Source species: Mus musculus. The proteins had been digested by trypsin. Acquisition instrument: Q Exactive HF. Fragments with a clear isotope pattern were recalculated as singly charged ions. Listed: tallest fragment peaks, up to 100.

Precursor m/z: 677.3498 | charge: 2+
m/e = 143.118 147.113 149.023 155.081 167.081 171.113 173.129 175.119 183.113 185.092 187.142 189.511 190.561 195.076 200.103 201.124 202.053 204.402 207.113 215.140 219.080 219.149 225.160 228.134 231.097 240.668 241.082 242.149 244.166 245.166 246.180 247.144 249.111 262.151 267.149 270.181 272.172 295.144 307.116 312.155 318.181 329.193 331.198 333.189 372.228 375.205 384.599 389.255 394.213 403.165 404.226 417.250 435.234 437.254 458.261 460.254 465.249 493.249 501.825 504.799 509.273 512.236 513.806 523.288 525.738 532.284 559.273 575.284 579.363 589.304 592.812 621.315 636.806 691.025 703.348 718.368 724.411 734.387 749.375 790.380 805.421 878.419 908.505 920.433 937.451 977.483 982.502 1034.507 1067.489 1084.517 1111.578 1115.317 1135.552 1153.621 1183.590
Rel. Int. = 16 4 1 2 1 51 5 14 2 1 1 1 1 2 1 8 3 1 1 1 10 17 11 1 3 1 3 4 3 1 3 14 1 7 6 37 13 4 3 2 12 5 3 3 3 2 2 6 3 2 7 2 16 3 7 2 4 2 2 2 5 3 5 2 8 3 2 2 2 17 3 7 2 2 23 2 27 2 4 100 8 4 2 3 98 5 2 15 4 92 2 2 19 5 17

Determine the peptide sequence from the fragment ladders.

With a charge of 2+, the precursor at m/z 677.3498 amounts to 1352.685 Da as a neutral molecule.

y ladder, read from the C-terminal end, beginning with water plus a proton (19.018):
y1 175.119: +156.101 = R
y2 262.151: +87.032 = S
y3 333.189: +71.038 = A
y4 404.226: +71.037 = A
y5 532.284: +128.058 = Q
y6 589.304: +57.020 = G
y7 703.348: +114.044 = N
y8 790.380: +87.032 = S
y9 937.451: +147.071 = F
y10 1084.517: +147.066 = F
y11 1183.590: +99.073 = V
Final y -> MH+: 170.10 = perhaps A + V, or G + L/I (order unknown)

From the N-terminus, the b series, with one proton (1.007) as its origin:
b2 171.113: +170.106 = perhaps A + V, or G + L/I (order unknown)
b3 270.181: +99.068 = V
b4 417.250: +147.069 = F

Sequence with mass gaps: [gap 170.106]VFFSNGQAASR.

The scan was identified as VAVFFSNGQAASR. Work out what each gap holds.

- VA: calculated 170.106, observed 170.106
Its calculated mass is 1352.684 Da, and the precursor gives 1352.685.

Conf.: 0.99
Assignments:
m/z 790.38: y8
m/z 937.45: y9
m/z 1084.52: y10
m/z 171.11: b2
m/z 270.18: b3
m/z 703.35: y7
m/z 589.30: y6
m/z 219.15: internal-VF-CO
m/z 1183.59: y11
m/z 143.12: a2
m/z 247.14: internal-VF
m/z 175.12: y1
m/z 318.18: internal-AVF
m/z 404.23: y4
m/z 262.15: y2
m/z 389.26: a4
m/z 267.15: internal-FF-CO
m/z 295.14: internal-FF
m/z 1067.49: y10-NH3
m/z 465.25: internal-AVFF
m/z 333.19: y3
m/z 532.28: y5
m/z 394.21: internal-VFF
m/z 417.25: b4
m/z 200.10: internal-QA